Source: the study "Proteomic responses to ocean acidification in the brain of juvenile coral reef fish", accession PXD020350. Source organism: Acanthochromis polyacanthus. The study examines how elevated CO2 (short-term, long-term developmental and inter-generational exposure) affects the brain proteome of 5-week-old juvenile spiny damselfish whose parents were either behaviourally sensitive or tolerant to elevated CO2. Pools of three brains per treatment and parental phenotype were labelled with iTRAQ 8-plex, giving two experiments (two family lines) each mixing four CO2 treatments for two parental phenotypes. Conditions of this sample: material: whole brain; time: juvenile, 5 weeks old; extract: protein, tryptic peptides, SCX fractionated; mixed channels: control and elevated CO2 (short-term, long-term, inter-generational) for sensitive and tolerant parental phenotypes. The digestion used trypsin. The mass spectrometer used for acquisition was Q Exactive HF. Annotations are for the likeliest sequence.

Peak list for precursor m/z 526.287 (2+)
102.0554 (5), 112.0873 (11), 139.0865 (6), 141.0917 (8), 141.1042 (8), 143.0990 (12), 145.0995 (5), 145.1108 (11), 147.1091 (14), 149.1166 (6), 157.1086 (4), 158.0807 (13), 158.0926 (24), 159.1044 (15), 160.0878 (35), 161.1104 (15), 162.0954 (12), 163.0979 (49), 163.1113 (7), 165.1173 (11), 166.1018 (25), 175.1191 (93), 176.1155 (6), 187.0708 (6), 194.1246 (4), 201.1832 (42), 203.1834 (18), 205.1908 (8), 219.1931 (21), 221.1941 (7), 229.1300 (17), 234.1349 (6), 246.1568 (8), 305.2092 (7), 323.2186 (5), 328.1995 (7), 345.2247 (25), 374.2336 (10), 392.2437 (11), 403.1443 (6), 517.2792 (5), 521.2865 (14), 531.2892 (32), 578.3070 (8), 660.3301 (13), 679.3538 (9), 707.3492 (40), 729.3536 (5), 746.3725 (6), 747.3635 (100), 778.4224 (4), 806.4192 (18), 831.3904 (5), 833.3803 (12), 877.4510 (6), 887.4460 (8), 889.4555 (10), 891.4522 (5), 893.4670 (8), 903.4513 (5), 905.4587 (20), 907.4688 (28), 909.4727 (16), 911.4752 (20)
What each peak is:
- 102.0554: immonium E
- 112.0873: immonium R-NH3
- 157.1086: y1-H2O+
- 158.0926: y1-NH3+
- 175.1191: y1+
- 229.1300: y2-NH3+
- 246.1568: y2+
- 328.1995: y3-NH3+
- 345.2247: y3+
- 392.2437: b1+
- 517.2792: p-H2O++
- 521.2865: b2+
- 531.2892: y5+
- 578.3070: b3+
- 660.3301: y6+
- 679.3538: a4+
- 707.3492: b4+
- 778.4224: a5+
- 806.4192: b5+
- 877.4510: b6+
First choice: [+304.2054]-SEGEVAR
How sure: 99%
Mods: an iTRAQ 8-plex tag on the N-terminus
Chemical formula: C36[13C]7H74N13[15N]O16
Share of listed intensity explained: 35%
Cleavages seen: 6 of 6
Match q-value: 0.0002
Stretches of unproven order: none